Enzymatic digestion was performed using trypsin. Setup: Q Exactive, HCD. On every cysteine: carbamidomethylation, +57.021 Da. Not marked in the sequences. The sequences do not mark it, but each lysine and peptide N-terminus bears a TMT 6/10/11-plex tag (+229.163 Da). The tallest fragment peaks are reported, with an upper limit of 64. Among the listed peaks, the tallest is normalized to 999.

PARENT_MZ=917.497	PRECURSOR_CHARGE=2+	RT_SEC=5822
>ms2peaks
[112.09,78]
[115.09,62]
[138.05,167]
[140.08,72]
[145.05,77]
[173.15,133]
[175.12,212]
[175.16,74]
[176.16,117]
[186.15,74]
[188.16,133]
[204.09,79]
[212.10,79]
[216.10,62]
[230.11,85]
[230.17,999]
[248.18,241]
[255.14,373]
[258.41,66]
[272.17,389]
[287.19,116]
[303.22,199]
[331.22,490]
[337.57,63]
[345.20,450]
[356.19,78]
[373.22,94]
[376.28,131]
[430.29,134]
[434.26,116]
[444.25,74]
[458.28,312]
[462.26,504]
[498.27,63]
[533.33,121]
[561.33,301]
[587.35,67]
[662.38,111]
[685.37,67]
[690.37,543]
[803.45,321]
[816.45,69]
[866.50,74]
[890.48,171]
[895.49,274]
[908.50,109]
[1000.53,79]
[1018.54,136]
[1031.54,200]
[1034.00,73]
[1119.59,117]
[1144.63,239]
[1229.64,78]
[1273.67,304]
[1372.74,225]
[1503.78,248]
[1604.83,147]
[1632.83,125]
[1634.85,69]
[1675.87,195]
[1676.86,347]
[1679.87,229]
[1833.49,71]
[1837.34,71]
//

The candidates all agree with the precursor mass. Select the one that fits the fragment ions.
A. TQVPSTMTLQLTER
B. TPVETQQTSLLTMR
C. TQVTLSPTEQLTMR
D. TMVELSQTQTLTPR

TMVELSQTQTLTPR, labeled D. The b and y ions that match come to 3 for A, 3 for B, 3 for C and 18 for D.

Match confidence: 99%
Identified fragments:
- immonium R-NH3, 112.09
- y1, 175.12
- internal QT-H2O, 212.10
- internal SQ, 216.10
- internal QT, 230.11
- cleaved tag, 230.17
- y2-NH3, 255.14
- y2, 272.17
- a1, 303.22
- b1, 331.22
- y3-NH3, 356.19
- y3, 373.22
- a2, 434.26
- b2-H2O, 444.25
- b2, 462.26
- a3, 533.33
- b3, 561.33
- y5, 587.35
- a4, 662.38
- b4, 690.37
- b5, 803.45
- y7, 816.45
- b6, 890.48
- precursor-H2O++, 908.50
- b7-H2O, 1000.53
- b7, 1018.54
- y9, 1031.54
- b8, 1119.59
- y10, 1144.63
- b9-H2O, 1229.64
- y11, 1273.67
- y12, 1372.74
- y13, 1503.78